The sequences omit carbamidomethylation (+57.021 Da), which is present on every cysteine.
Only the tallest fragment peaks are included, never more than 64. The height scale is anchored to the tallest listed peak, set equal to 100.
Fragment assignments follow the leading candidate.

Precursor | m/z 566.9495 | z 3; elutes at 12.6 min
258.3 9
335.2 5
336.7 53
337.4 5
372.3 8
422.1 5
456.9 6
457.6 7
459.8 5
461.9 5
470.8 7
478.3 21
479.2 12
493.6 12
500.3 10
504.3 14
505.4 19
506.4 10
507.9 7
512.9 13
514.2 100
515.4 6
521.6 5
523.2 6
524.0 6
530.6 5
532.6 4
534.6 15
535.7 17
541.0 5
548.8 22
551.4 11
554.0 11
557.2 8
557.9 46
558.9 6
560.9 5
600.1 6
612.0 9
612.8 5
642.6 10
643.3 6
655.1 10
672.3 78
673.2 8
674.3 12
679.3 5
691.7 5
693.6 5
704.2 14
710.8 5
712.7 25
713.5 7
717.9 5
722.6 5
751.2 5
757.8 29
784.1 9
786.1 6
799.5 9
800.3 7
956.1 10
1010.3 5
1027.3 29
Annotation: 504.3 y4 | 672.3 y6 +PA | 336.7 y6++ | 372.3 y7++ +A | 493.6 y9++ +NE | 757.8 y14++ | 1027.3 b10 | 514.2 b10++ | 557.2 y5-H2O | 505.4 b10-H2O++ | 673.2 y6 M+1
ID: ALEEKAANEAPAAEER - 90%
PTMs: none | Chemical formula: C70H115N21O28 | Mass error: +2.7 ppm | Intensity explained: 43% | Protein's organism: Trichococcus patagoniensis | Precursor neutral mass: 1697.827 Da | Residues whose order the peaks leave open: A1-L2, E3-A7, N8-E9, P11-A12, A13-R16

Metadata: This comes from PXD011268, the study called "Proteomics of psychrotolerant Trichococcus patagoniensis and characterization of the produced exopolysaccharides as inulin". Taxonomy: Trichococcus patagoniensis. Conditions of this sample: strain: DSM 18806T; material: cells; treatment: growth at 30 °C; extract: French press lysate, in-gel tryptic digest; fraction: gel slice c. Proteins were digested with trypsin. MS/MS on LTQ Orbitrap, fragmentation by CID. Fragment m/z values are accurate only to about 0.5.